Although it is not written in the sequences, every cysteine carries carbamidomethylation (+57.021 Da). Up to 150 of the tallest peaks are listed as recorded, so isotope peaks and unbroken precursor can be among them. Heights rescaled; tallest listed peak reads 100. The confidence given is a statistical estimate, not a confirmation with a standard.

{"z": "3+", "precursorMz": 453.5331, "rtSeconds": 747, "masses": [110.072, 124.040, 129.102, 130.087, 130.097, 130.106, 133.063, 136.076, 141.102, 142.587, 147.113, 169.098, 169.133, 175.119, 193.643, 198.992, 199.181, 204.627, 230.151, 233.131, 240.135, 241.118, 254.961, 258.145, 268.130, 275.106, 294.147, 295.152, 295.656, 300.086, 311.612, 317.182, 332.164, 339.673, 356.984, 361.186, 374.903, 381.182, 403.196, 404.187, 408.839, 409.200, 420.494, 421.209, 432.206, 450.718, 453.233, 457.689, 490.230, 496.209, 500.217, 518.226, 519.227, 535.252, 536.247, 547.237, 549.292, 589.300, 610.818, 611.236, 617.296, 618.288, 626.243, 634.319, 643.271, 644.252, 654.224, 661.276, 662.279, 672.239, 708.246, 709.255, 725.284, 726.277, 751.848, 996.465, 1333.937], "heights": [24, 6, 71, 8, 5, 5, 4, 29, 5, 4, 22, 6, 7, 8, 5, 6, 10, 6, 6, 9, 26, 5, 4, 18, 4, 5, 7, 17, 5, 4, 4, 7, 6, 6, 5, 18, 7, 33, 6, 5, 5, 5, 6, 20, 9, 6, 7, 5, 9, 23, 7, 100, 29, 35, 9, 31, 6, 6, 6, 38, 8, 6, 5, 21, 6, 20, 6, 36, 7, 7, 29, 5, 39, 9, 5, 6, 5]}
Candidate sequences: {"KEYNVNDDSM[Oxidation]K": "99%"}
Formula: C55H87N15O23S
Calculated monoisotopic mass: 1357.5820 Da
Error: -3.3 ppm
Matched intensity: 67%
Cleavages seen: 9 of 10
From protein: Helicase-like transcription factor (HLTF, Q14527)
Position in protein: 330-340
Observed mass: 1357.577 Da
Stretches of unproven order: K1-E2
Annotation:
ion	m/z
b4-NH3+	518.226
y1-H2O+	129.102
y6+	725.284
y5+	611.236
y6-CH4SO+	661.276
b4+	535.252
y3+	381.182
y5-CH4SO+	547.237
b4-NH3+ 13C	519.227
immonium Y	136.076
y6-NH3+	708.246
b2-H2O+	240.135
y4+	496.209
y1+	147.113
b5+	634.319
b3+	421.209
b2+	258.145
precursor-CH4SO+++	432.206
y1-NH3+	130.087
b5-NH3+	617.296
y3-CH4SO+	317.182
y6-CH4SO+ 13C	662.279
y2+	294.147
b3-H2O+	403.196
a2+	230.151
b3-NH3+	404.187
y1-H2O+ 13C	130.106
b2-NH3+	241.118
y6-NH3+ 13C	709.255
b4++	268.130

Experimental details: Sample source (organism): Homo sapiens. Experimental condition: method: label-free. The protein sample was treated with trypsin for digestion. These are HCD spectra.